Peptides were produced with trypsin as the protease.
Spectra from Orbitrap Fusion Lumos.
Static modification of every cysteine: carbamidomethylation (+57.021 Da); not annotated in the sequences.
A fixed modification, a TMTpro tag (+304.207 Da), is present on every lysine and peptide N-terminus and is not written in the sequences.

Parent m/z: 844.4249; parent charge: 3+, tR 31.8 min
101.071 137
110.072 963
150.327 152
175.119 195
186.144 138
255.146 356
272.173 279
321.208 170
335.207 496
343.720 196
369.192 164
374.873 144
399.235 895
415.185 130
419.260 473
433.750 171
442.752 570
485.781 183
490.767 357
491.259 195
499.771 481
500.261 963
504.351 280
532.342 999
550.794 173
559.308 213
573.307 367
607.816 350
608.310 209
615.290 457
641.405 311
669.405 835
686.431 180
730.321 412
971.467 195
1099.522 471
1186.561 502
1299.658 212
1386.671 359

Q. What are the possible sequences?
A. NLHQSNFSLSGAQIDDNNPR
Conf.: 99%

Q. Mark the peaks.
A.
  532.342 b2
  110.072 H immonium
  500.261 y4
  399.235 b4²⁺
  669.405 b3
  442.752 b5²⁺
  1186.561 y11
  335.207 b3²⁺
  499.771 b6²⁺
  419.260 b1
  1099.522 y10
  615.290 y5
  730.321 y6
  573.307 b7²⁺
  1386.671 y13
  490.767 b6-H2O²⁺
  255.146 y2-NH3
  607.816 b8-H2O²⁺
  641.405 a3
  504.351 a2
  272.173 y2
  608.310 b8-NH3²⁺
  491.259 b6-NH3²⁺
  971.467 y8
  175.119 y1
  433.750 b5-H2O²⁺
  369.192 y3-NH3
  101.071 Q immonium

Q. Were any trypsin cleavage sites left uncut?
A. The peptide contains none.